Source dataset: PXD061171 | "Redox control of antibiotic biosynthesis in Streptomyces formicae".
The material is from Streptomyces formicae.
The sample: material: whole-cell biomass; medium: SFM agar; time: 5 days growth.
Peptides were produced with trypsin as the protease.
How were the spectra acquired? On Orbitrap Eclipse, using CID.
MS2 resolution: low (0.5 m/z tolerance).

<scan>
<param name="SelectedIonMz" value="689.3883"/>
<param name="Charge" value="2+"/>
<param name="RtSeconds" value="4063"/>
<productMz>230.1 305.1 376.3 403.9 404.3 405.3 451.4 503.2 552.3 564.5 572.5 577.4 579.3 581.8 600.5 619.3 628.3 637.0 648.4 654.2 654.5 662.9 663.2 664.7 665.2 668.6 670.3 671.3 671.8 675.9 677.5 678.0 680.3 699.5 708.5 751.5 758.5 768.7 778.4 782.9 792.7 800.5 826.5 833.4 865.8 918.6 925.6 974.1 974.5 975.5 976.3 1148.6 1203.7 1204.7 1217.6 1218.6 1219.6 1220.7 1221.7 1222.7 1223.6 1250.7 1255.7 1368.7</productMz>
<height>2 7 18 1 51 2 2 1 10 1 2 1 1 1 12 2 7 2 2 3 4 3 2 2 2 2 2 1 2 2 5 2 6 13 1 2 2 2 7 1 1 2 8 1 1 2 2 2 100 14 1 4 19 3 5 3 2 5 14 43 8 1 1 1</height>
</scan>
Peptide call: (tmtpro)-VPVPEVYDR
Est. probability: 99%
Molecular formula: C57[13C]7H101N13[15N]2O18 | Theoretical neutral mass: 1376.7625 Da | Mass error: -0.3 ppm | Bonds covered: 5 of 8 | Measured neutral mass: 1376.762 Da
Ion assignments: a1 (376.3) | b1 (404.3) | b1 M+1 (405.3) | y4 (552.3) | a3 (572.5) | b3 (600.5) | y6 (778.4) | b5 (826.5) | b6 (925.6) | y8 (974.5) | y8 M+1 (975.5) | b8 (1203.7) | b8 M+1 (1204.7)